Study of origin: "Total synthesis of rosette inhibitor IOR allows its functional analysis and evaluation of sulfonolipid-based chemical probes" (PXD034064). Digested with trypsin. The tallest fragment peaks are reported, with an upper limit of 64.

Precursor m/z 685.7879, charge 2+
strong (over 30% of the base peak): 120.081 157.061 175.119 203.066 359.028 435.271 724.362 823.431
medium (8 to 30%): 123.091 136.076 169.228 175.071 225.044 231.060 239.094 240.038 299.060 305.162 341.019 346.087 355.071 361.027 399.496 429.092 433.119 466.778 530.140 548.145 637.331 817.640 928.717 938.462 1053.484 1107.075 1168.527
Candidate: SDDDDVSSDLFR
Confidence: confident, 99%
Mods: none
Elemental formula: C55H83N15O26
Theoretical neutral mass: 1369.5634 Da
Precursor mass error: -1.5 ppm
Explained intensity: 60%
From protein: RCR-type E3 ubiquitin transferase (PTSG_11546, F2TVK2)
Position in protein: 1837-1848
Stretches of unproven order: S1-D2, S8-D9, L10-F11
What each peak is:
m/z 724.362: y6
m/z 203.066: b2
m/z 120.081: imm(F)
m/z 823.431: y7
m/z 175.119: y1
m/z 435.271: y3
m/z 938.462: y8
m/z 637.331: y5
m/z 175.071: a2
m/z 231.060: DD internal
m/z 530.140: b5-H2O
m/z 1053.484: y9
m/z 548.145: b5
m/z 305.162: y2-NH3
m/z 346.087: DDD internal
m/z 433.119: b4